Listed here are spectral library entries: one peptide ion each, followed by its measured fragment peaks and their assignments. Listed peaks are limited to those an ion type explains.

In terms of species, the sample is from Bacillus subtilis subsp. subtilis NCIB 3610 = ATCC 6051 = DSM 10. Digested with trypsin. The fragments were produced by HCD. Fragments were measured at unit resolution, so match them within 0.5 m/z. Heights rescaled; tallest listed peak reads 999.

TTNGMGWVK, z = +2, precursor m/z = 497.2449
203.11 300 b2+
228.18 57 y2-H2O+
246.16 243 y2+
432.16 135 y3+
489.22 368 y4+
490.28 64 y4+ 13C
620.31 147 y5+
677.25 450 y6+
678.26 129 y6+ 13C
791.33 999 y7+
792.38 223 y7+ 13C
875.46 80 y8-NH3+
892.43 130 y8+
Confidence in the match: 0.99

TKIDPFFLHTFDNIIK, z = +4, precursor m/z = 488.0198
229.73 577 b4++
260.23 310 y2+
440.13 257 b4-H2O+
458.24 602 b4+
459.27 180 b4+ 13C
470.19 205 y4-NH3+
494.38 908 y8++
550.70 177 y9++ or b9++
555.25 608 b5+
556.29 183 b5+ 13C
624.82 999 y10++
698.20 381 y11++
702.23 142 b6+
749.30 171 y6+
850.33 377 y7+
851.40 207 y7+ 13C
987.49 160 y8+
Confidence in the match: 0.99

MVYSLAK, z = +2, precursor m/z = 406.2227
203.10 999 a2+
218.16 276 y2+
231.11 131 b2+
331.22 164 y3+
400.25 21 y4-H2O+
418.17 231 y4+
419.16 28 y4+ 13C
463.15 28 b4-H2O+
581.14 826 y5+
582.19 180 y5+ 13C
680.25 340 y6+
681.28 66 y6+ 13C
Confidence in the match: 0.99

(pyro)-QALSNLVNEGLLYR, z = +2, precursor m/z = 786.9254
296.21 482 b3+
338.10 517 y2+
383.18 547 b4+
497.18 517 b5+
610.15 999 b6+
621.31 416 y5+
864.40 764 y7+
963.41 683 y8+
Confidence in the match: 0.99

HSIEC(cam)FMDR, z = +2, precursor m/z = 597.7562
207.11 98 b2-H2O+
225.09 649 b2+
272.08 83 y2-H2O+
290.12 221 y2+
320.13 70 b3-H2O+
338.17 107 b3+
421.24 91 y3+
467.25 91 b4+
551.18 75 y4-NH3+
588.90 847 p-H2O++
728.18 229 y5+
857.21 393 y6+
858.23 82 y6+ 13C
970.36 541 y7+
971.35 246 y7+ 13C
1020.31 72 b8+
1057.43 999 y8+
1058.55 412 y8+ 13C
Confidence in the match: 0.99

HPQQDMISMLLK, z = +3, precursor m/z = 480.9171
235.10 519 b2+
246.18 121 b4++
260.21 250 y2+
355.14 123 y3-H2O+
373.12 231 y3+
463.13 375 a4+
469.19 151 b8++
504.12 122 y4+
591.20 999 y5+
592.37 326 y5+ 13C
606.18 787 b5+
607.27 153 b5+ 13C
704.31 525 y6+
705.30 170 y6+ 13C
719.15 168 b6-H2O+
737.18 453 b6+
738.34 136 b6+ 13C
Confidence in the match: 0.99